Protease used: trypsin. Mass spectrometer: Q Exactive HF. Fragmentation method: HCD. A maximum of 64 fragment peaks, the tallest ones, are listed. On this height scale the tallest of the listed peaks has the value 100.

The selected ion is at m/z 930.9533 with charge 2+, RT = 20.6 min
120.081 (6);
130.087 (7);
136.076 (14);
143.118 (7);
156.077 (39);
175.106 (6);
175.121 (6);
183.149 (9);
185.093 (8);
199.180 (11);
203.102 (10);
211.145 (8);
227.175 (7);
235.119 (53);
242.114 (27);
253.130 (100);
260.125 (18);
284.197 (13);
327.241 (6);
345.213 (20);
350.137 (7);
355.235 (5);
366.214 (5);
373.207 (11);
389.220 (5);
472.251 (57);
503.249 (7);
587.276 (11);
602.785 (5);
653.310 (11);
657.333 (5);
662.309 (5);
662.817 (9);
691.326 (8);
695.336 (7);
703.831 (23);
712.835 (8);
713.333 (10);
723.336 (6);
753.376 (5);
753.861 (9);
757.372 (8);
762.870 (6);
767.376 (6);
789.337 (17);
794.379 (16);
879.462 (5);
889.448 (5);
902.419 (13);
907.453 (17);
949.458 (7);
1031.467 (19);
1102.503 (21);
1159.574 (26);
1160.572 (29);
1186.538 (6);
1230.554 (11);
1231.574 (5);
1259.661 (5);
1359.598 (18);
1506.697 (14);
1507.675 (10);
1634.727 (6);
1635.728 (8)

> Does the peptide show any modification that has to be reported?
No, none.

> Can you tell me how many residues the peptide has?
Peptide length = 17 residues.

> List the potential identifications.
ILGAFEQAELSDDPAER - confident

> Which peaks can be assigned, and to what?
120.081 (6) immonium F;
130.087 (7) ?;
136.076 (14) ?;
143.118 (7) ?;
156.077 (39) ?;
175.106 (6) ?;
175.121 (6) y1;
183.149 (9) ?;
185.093 (8) ?;
199.180 (11) a2;
203.102 (10) ?;
211.145 (8) ?;
227.175 (7) b2;
235.119 (53) ?;
242.114 (27) ?;
253.130 (100) ?;
260.125 (18) ?;
284.197 (13) b3;
327.241 (6) a4;
345.213 (20) ?;
350.137 (7) ?;
355.235 (5) b4;
366.214 (5) ?;
373.207 (11) ?;
389.220 (5) int LGAF;
472.251 (57) y4;
503.249 (7) ?;
587.276 (11) y5;
602.785 (5) ?;
653.310 (11) ?;
657.333 (5) ?;
662.309 (5) ?;
662.817 (9) ?;
691.326 (8) ?;
695.336 (7) ?;
703.831 (23) ?;
712.835 (8) ?;
713.333 (10) ?;
723.336 (6) ?;
753.376 (5) ?;
753.861 (9) ?;
757.372 (8) ?;
762.870 (6) ?;
767.376 (6) ?;
789.337 (17) y7;
794.379 (16) ?;
879.462 (5) ?;
889.448 (5) ?;
902.419 (13) y8;
907.453 (17) ?;
949.458 (7) ?;
1031.467 (19) y9;
1102.503 (21) y10;
1159.574 (26) ?;
1160.572 (29) ?;
1186.538 (6) ?;
1230.554 (11) y11;
1231.574 (5) ?;
1259.661 (5) ?;
1359.598 (18) y12;
1506.697 (14) ?;
1507.675 (10) ?;
1634.727 (6) y15;
1635.728 (8) y15 iso1

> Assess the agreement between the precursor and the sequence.
Calculated m/z 930.9523 implies an error of +1.0 ppm.

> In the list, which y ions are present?
y1, y4, y5, y7, y8, y9, y10, y11, y12 and y15.

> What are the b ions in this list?
b2, b3 and b4.

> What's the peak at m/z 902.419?
Peak m/z 902.419 -> y8: the last 8 residues (LSDDPAER), charge 1+.